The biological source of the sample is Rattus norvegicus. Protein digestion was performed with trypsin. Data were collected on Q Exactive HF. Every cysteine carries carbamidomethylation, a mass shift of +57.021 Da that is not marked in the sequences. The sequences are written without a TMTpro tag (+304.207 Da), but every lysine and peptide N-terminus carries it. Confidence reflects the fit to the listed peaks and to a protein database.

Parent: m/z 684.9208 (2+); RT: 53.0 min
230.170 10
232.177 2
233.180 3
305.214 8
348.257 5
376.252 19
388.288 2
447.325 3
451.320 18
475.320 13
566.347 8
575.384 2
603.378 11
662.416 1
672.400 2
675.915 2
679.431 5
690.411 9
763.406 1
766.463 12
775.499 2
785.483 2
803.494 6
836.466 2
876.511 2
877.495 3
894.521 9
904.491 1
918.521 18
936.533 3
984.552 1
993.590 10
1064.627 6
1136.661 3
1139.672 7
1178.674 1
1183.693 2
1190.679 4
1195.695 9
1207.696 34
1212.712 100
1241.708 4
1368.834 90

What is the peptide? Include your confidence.
AVQSLDK [high]

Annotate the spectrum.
{"tag ion": 305.214, "a1": 348.257, "b1": 376.252, "a2": 447.325, "y1": 451.320, "b2": 475.320, "y2": 566.347, "a3": 575.384, "b3": 603.378, "a4": 662.416, "b4-18": 672.400, "p-18^2": 675.915, "y3": 679.431, "b4": 690.411, "y4": 766.463, "a5": 775.499, "b5-18": 785.483, "b5": 803.494, "y5-18": 876.511, "y5-17": 877.495, "y5": 894.521, "b6": 918.521, "y6": 993.590, "p": 1368.834}

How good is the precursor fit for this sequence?
The error is +0.1 ppm, given a calculated m/z of 684.9208.